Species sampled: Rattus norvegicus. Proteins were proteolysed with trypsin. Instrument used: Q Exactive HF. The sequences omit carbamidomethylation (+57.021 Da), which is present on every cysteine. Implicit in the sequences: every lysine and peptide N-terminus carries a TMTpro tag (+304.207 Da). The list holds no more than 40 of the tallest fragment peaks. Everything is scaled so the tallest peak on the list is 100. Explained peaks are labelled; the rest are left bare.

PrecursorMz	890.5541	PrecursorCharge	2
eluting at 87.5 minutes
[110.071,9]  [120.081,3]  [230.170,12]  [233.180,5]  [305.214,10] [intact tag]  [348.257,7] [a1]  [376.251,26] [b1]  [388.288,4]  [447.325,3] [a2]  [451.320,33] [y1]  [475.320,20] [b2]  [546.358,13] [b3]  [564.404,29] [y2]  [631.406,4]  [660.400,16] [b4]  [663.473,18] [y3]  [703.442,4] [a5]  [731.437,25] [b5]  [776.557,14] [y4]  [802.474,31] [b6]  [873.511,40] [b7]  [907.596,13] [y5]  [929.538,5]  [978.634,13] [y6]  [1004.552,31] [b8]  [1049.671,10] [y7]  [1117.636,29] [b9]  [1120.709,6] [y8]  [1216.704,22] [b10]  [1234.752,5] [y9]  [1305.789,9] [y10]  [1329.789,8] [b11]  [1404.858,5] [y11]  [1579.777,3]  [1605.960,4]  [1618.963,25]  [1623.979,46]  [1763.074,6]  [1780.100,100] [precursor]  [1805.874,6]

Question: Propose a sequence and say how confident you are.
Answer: AVANAAAMLVLK, probability 99%

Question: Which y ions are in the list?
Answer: y1, y2, y3, y4, y5, y6, y7, y8, y9, y10 and y11.

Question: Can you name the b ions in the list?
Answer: b1, b2, b3, b4, b5, b6, b7, b8, b9, b10 and b11.

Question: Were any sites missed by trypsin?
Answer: The peptide contains none.